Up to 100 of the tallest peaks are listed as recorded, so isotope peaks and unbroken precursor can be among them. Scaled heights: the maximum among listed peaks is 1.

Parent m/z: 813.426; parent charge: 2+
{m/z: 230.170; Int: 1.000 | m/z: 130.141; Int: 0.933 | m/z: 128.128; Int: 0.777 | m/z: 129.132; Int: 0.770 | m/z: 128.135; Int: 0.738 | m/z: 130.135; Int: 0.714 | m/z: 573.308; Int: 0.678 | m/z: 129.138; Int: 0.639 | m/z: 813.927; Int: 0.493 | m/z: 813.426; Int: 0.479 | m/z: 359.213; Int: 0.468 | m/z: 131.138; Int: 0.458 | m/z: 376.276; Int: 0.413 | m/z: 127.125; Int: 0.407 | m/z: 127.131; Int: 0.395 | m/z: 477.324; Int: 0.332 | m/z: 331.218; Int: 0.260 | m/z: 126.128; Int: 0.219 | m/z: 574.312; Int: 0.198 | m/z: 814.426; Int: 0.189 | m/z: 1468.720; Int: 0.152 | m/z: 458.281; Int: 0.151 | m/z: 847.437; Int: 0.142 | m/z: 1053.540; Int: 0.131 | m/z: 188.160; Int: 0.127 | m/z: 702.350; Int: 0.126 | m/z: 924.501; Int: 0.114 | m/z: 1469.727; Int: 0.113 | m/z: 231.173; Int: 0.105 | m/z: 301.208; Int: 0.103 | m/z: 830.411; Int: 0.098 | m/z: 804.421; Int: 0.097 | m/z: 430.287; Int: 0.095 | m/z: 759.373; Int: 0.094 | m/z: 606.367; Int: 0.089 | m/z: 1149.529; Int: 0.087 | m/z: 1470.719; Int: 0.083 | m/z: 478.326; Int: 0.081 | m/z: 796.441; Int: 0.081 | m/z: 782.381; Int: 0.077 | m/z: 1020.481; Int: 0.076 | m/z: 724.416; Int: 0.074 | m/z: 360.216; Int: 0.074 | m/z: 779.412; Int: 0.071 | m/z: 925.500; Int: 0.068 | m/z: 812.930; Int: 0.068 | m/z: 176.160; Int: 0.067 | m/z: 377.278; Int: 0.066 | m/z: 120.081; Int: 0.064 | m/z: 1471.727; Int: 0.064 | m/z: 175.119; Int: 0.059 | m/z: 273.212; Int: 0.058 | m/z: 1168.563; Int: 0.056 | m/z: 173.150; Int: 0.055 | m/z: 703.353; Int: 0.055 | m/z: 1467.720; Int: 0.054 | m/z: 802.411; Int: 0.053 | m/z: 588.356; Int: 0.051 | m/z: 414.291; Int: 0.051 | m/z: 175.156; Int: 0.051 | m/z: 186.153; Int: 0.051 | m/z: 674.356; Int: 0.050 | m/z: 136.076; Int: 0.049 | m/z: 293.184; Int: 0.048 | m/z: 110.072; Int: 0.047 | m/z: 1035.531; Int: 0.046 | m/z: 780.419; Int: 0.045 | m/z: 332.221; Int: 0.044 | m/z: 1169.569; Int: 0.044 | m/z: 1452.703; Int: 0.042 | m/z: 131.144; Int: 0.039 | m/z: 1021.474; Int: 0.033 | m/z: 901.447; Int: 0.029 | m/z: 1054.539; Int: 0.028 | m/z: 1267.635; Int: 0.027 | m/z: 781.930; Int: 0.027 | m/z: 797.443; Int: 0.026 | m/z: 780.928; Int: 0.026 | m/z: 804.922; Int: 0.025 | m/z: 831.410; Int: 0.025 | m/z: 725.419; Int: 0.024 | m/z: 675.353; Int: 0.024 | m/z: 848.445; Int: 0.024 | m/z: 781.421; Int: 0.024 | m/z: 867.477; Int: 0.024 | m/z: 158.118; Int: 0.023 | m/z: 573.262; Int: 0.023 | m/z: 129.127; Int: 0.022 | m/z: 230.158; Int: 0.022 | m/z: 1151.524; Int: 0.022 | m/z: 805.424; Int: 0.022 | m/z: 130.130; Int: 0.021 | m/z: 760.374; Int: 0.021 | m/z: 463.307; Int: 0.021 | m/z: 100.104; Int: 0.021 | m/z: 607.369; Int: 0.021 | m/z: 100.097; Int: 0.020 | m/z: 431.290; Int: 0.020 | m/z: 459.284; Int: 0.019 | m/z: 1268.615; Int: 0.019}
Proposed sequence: (tmt)-EVDEGAW(kyn)ETK(tmt)
Confidence in the match: highly likely, 90%
Modified residues: a TMT 6/10/11-plex tag on the N-terminus, oxidation to kynurenine on W7 and a TMT 6/10/11-plex tag on K10; Monoisotopic mass: 1624.8350 Da; Matched intensity: 86%; Taxon: Mus musculus
Peaks accounted for: {"230.170": "tag ion", "130.141": "reporter", "128.128": "reporter", "129.132": "reporter", "128.135": "reporter", "130.135": "reporter", "573.308": "b_3+", "129.138": "reporter", "813.927": "precursor++ isotope", "813.426": "precursor++", "359.213": "b_1+", "131.138": "reporter", "376.276": "y_1+", "127.125": "reporter", "127.131": "reporter", "477.324": "y_2+", "331.218": "a_1+", "126.128": "reporter", "574.312": "b_3+ isotope", "814.426": "precursor++ 2nd isotope", "458.281": "b_2+", "1053.540": "y_7+", "702.350": "b_4+", "924.501": "y_6+", "231.173": "tag ion isotope", "830.411": "b_6+", "804.421": "precursor-H2O++", "430.287": "a_2+", "759.373": "b_5+", "606.367": "y_3+", "1149.529": "b_8+", "478.326": "y_2+ isotope", "796.441": "y_4+", "1020.481": "b_7+", "360.216": "b_1+ isotope", "779.412": "y_4-NH3+", "925.500": "y_6+ isotope", "377.278": "y_1+ isotope", "1168.563": "y_8+", "703.353": "b_4+ isotope", "802.411": "a_6+", "588.356": "y_3-H2O+", "674.356": "a_4+", "1035.531": "y_7-H2O+", "780.419": "y_4-NH3+ isotope", "332.221": "a_1+ isotope", "1169.569": "y_8+ isotope", "131.144": "reporter", "1054.539": "y_7+ isotope", "1267.635": "y_9+", "797.443": "y_4+ isotope", "804.922": "precursor-H2O++ isotope", "831.410": "b_6+ isotope", "781.421": "y_4-NH3+ 2nd isotope", "867.477": "y_5+", "129.127": "reporter", "805.424": "precursor-H2O++ 2nd isotope", "130.130": "reporter", "760.374": "b_5+ isotope", "607.369": "y_3+ isotope", "431.290": "a_2+ isotope", "459.284": "b_2+ isotope"}

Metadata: Species: Mus musculus. The sample was digested using trypsin. Acquisition: HCD on Q Exactive.